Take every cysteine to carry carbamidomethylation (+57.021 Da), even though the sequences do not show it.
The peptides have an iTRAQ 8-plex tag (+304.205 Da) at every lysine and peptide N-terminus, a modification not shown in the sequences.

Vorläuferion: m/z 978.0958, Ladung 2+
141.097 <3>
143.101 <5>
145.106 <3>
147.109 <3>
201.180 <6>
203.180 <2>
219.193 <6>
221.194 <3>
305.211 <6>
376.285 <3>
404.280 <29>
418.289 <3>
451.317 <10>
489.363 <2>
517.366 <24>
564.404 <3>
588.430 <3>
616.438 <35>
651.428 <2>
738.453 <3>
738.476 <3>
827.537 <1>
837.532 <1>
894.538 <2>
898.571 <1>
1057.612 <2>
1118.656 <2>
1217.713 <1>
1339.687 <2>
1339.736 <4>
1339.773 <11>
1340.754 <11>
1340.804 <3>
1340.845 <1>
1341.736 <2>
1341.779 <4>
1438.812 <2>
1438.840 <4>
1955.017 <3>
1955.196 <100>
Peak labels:
mz,ion
451.317,y1 +K
564.404,y2 +L
651.428,y3 +S
738.476,y4 +S
837.532,y5 +V
1057.612,y7 +YG
1339.736,y10 +PNA
1438.812,y11 +V
404.280,b1 +V
517.366,b2 +I
616.438,b3 +V
827.537,b5 +PN
898.571,b6 +A
1118.656,b8 +YG
1217.713,b9 +V
376.285,a1
489.363,a2
588.430,a3
305.211,tag ion
Candidates, best first:
  VIVPNAYGVSSLK | 0.99
Formula: C76[13C]14H151N21[15N]2O24
Error: +3.0 ppm
Explained intensity: 43%
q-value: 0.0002
Neutral mass: 1954.177 Da

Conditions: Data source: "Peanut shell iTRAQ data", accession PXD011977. Sample species: Arachis hypogaea. Conditions of this sample: run type: fraction series; material: shell; extract: high-pH reversed-phase peptide fraction; itraq channels: mixed treatment conditions. The proteins had been digested by trypsin. Measured on TripleTOF 5600.